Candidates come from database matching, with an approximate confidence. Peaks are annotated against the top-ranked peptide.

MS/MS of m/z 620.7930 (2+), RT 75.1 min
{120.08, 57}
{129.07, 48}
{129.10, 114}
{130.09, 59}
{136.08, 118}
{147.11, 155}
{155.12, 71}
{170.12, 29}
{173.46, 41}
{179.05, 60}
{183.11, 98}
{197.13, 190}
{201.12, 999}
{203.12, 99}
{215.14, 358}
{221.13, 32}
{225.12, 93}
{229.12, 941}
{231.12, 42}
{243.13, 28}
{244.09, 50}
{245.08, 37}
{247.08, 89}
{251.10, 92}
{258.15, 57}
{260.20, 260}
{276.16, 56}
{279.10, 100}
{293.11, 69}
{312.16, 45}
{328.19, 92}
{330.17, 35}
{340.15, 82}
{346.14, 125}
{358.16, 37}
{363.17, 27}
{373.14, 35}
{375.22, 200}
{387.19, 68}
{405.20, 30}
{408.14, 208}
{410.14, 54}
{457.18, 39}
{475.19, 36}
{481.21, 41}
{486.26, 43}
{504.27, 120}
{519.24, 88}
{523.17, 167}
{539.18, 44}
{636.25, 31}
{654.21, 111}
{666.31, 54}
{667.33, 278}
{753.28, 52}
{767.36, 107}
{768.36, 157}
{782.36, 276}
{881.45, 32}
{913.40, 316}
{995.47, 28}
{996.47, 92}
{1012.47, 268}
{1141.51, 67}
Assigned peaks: 147.11 [y(1)], 260.20 [y(2)], 375.22 [y(3)], 504.27 [y(4)], 667.33 [y(5)], 782.36 [y(6)], 913.40 [y(7)], 1012.47 [y(8)], 1141.51 [y(9)], 229.12 [b(2)], 328.19 [b(3)], 129.10 [y(1)-H2O], 130.09 [y(1)-NH3], 486.26 [y(4)-H2O], 201.12 [a(2)], 203.12 [internal VM-CO], 231.12 [internal VM], 245.08 [internal ED], 247.08 [internal MD], 251.10 [internal DY-CO], 279.10 [internal DY], 293.11 [internal YE], 340.15 [internal EDL-H2O], 346.14 [internal VMD], 358.16 [internal EDL], 408.14 [internal DYE], 410.14 [internal MDY], 475.19 [internal EVMD], 523.17 [internal DYED], 539.18 [internal MDYE], 136.08 [imm. Y]
Candidate peptides:
1) VEVMDYEDLK	confident, 99%
Calculated mass: 1239.5693 Da | Error: +1.7 ppm | Share of listed intensity explained: 70% | Order taken from the database: none

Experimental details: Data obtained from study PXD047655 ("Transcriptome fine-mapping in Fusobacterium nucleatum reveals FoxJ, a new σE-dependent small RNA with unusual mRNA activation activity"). This sample is of Fusobacterium nucleatum subsp. nucleatum ATCC 23726 origin. Sample details: strain: ATCC 23726; material: cells; genome: NZ_CP028109.1. Enzymatic digestion was performed using trypsin. The fragmentation method was HCD, and the measurements were made on Orbitrap Fusion.